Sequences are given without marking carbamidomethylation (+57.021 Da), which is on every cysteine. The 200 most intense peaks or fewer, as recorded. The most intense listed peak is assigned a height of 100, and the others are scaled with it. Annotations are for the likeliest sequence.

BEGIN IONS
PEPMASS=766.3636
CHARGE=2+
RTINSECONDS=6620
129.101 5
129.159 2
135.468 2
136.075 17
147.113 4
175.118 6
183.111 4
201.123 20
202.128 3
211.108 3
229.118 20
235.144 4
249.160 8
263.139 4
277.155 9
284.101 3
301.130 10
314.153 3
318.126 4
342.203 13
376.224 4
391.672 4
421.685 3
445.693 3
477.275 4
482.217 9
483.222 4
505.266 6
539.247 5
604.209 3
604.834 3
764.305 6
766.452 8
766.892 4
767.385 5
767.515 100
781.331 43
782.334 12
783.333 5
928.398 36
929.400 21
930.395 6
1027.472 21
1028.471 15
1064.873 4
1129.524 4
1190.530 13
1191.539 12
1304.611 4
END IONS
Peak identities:
  175.118 y1
  482.217 y3
  781.331 y6
  928.398 y7
  1027.472 y8
  1190.530 y9
  229.118 b2
  342.203 b3
  505.266 b4
  318.126 y2-NH3
  764.305 y6-NH3
  211.108 b2-H2O
  201.123 a2
  477.275 a4
  235.144 int. YV-CO
  249.160 int. LY-CO
  263.139 int. YV
  277.155 int. LY
  376.224 int. VLY
  136.075 Y immonium
  202.128 a2 isotope
  483.222 y3 isotope
  782.334 y6 isotope
  783.333 y6 2nd isotope
  929.400 y7 isotope
  930.395 y7 2nd isotope
  1028.471 y8 isotope
  1191.539 y9 isotope
Peptide: EVLYVFPSDFCR (0.99)
Mods: only the fixed ones
Formula: C71H102N16O20S
Mass error: -3.3 ppm
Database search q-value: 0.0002
Neutral mass: 1530.713 Da
Cleavage: one end was not made by the enzyme

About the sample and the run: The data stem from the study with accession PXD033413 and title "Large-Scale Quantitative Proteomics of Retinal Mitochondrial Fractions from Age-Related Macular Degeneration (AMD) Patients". The analysed material came from Homo sapiens. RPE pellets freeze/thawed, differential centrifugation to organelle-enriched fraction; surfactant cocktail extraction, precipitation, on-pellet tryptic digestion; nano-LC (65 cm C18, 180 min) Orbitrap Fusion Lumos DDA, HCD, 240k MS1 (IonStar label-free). Recorded for this sample: material: retinal pigment epithelium, organelle-enriched fraction; clinical group: early AMD (Minnesota Grading System stage 2). Protease for the digest: trypsin. The spectra were recorded on Orbitrap Fusion Lumos.